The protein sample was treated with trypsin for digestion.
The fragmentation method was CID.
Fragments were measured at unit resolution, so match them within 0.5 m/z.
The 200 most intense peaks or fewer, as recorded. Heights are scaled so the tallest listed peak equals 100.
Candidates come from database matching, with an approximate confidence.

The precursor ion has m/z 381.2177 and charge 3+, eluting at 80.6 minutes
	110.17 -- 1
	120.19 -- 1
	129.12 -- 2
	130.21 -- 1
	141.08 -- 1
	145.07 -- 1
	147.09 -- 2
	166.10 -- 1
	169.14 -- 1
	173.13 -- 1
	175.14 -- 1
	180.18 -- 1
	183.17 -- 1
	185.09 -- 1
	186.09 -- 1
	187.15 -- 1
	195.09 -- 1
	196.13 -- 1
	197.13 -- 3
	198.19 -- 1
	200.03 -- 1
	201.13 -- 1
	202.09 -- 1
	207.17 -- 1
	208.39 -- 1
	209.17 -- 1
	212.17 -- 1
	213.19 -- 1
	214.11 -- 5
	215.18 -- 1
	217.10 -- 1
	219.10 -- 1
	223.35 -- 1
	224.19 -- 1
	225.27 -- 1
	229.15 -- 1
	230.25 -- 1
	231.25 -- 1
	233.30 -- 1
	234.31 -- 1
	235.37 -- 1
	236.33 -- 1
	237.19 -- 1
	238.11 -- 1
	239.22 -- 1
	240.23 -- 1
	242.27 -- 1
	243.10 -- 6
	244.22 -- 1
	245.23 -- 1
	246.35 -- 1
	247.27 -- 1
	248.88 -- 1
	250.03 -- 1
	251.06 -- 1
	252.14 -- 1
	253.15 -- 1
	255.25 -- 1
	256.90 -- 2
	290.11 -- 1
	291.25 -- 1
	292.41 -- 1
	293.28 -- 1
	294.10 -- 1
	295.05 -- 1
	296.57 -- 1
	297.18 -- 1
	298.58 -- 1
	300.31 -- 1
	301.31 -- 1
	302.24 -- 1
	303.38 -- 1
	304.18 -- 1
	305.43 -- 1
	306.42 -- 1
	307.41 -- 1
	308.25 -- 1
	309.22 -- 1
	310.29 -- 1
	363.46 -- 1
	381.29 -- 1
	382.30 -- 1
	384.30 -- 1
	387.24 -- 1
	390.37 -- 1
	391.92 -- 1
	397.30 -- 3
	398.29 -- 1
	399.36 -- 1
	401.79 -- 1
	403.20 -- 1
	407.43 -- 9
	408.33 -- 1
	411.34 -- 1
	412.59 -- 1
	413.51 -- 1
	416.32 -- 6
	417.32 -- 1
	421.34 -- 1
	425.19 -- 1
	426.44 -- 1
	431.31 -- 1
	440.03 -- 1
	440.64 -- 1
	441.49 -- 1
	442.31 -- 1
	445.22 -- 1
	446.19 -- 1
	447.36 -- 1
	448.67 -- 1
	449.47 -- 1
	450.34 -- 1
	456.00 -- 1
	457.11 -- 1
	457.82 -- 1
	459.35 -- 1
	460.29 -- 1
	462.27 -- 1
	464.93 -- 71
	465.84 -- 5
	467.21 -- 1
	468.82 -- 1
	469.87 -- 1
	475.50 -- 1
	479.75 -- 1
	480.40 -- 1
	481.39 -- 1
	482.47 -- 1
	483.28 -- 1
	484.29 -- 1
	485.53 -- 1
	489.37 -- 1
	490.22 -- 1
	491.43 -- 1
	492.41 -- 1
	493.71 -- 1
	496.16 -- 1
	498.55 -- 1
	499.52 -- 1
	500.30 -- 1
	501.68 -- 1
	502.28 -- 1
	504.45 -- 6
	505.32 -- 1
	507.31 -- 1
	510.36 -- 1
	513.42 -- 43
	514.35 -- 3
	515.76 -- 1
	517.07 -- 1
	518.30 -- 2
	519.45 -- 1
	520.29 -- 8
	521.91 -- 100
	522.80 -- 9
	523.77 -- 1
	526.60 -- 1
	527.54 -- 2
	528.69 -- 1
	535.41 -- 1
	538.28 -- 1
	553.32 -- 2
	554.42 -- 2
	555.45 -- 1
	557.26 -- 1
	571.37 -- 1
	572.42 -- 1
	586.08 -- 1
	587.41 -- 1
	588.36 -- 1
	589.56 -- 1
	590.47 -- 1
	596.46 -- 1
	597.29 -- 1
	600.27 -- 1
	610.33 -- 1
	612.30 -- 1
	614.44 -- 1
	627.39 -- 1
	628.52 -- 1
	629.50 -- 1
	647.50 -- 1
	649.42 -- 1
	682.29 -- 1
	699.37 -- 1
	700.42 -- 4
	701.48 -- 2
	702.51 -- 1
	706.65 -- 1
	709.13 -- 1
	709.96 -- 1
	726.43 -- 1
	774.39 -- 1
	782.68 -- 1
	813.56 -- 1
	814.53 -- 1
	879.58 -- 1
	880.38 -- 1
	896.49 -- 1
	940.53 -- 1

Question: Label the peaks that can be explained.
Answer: y1-H2O 129.12, y1 147.09, b2-NH3 197.13, b2 214.11, y7 2+ 407.43, y4 416.32, y4 M+1 417.32, y8 2+ 464.93, y9 2+ 521.91, y6 700.42, y6 M+1 701.48

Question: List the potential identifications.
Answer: VNDLFHVAVK
Chance of being right: 0.99

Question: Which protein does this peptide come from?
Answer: Uncharacterized protein (B9G79_13130, A0A1Z3NAE9, Bdellovibrio bacteriovorus), residues 176 to 185.

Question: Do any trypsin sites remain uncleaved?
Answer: None were missed.

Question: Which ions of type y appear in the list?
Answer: y1, y4, y6, y7, y8 and y9.

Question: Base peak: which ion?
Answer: The ion y9 2+ gives the peak at m/z 521.91; it corresponds to the last 9 residues (NDLFHVAVK), charge 2+.